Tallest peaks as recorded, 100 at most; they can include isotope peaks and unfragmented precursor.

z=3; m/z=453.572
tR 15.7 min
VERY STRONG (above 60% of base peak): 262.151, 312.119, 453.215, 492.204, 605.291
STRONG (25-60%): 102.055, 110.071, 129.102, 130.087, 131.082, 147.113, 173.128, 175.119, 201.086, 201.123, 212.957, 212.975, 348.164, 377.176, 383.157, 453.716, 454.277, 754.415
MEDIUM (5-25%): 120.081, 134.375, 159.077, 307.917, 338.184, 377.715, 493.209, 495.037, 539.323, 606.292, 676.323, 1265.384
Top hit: KKGPGAGSALDDSR - confident, 99%
Formula: C55H95N19O21; Calculated mass: 1357.6950 Da; Intensity explained: 44%; Observed mass: 1357.694 Da; Residues the ladder does not order: G3-A6, G7-S8
Identified fragments:
- y2, 262.151
- y5, 605.291
- y4, 492.204
- b2^2, 129.102
- y1, 175.119
- SA-28 internal, 131.082
- y3, 377.176
- b9, 754.415
- y5 iso1, 606.292
- SA internal, 159.077
- b9^2, 377.715
- y6, 676.323
- y4 iso1, 493.209
- b6, 539.323

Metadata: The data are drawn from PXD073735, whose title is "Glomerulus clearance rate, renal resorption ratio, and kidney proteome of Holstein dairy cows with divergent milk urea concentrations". The material is from Bos taurus. Conditions of this sample: strain: German Holstein; material: kidney cortex and medulla; medium: total mixed ration, 15% crude protein. The digesting enzyme was trypsin. Source instrument: Q Exactive HF.